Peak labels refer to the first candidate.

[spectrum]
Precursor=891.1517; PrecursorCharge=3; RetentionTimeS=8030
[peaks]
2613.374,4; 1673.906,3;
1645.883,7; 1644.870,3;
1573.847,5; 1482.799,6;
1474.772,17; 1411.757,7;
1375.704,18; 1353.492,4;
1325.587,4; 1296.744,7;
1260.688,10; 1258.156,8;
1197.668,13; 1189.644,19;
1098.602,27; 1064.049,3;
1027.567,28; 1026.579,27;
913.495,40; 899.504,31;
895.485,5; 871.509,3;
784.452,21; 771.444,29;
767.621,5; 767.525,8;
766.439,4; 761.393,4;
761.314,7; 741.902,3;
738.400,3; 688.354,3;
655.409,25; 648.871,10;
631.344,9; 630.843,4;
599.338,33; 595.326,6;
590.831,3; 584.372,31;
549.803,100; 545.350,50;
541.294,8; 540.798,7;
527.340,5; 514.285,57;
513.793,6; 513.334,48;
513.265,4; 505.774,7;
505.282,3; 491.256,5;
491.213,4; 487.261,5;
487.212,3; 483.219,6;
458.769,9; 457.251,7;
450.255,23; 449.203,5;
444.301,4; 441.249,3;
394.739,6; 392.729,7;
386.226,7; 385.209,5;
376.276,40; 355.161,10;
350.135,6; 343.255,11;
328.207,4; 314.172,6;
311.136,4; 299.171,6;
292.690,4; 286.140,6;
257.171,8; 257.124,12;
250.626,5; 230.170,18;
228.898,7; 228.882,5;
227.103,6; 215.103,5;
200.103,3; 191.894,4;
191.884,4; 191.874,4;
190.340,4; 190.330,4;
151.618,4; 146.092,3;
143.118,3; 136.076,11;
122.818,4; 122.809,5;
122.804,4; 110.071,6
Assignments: 545.35: b3; 513.33: y2; 376.28: y1; 913.50: y6; 584.37: y3; 899.50: b6; 771.44: b5; 1027.57: b7; 1026.58: y7; 1098.60: b8; 655.41: y4; 784.45: y5; 1189.64: y8; 1375.70: y10; 230.17: tag ion; 1474.77: y11; 1197.67: b9; 257.12: internal-QQ; 343.26: b1; 136.08: imm Y; 1260.69: y9; 355.16: internal-PEQ; 257.17: y2(2+); 1296.74: b10; 457.25: y6(2+); 392.73: y5(2+); 1411.76: b11; 513.79: y7(2+); 110.07: imm H; 483.22: internal-PEQQ; 1482.80: b12; 227.10: internal-PE; 299.17: internal-QAV; 595.33: y8(2+); 286.14: internal-VDA; 314.17: internal-VVD; 350.14: internal-DAY; 385.21: internal-AVVD; 527.34: b3-H2O; 1573.85: y12; 215.10: internal-VD; 449.20: internal-VDAY; 895.49: y6-H2O; 292.69: y3(2+); 328.21: y4(2+); 766.44: y5-H2O; 444.30: b2; 630.84: y9(2+); 688.35: y10(2+); 1644.87: y13; 200.10: internal-QA; 871.51: a6; 505.28: y7-NH3(2+); 1064.05: y17(2+)
Suggested sequence: [TMT6plex]-ITTPEQQAVVDAYIEEAAHK[TMT6plex]
Match probability: 0.99
Mods: a TMT 6/10/11-plex tag on the N-terminus and a TMT 6/10/11-plex tag on K20
Elemental formula: C113[13C]8H193N27[15N]2O38
Calculated monoisotopic mass: 2670.4270 Da
Mass error: +2.3 ppm
Backbone bonds with an ion: 18 of 19
From protein: Leucine--tRNA ligase (leuS, A0AAP8J3I6)
Observed mass: 2670.433 Da

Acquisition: Sample from Lacticaseibacillus rhamnosus. Sample details: strain: BS-Pro-8 (KCTC 15876BP); material: bacterial vesicles (extracellular vesicles and cell-derived vesicles, pooled); method: TMT 6-plex, nano-LC C18, Orbitrap Exploris 480; tmt channels: extracellular vesicles and cell-derived vesicles. Enzyme used for proteolysis: trypsin. Fragmentation type: HCD.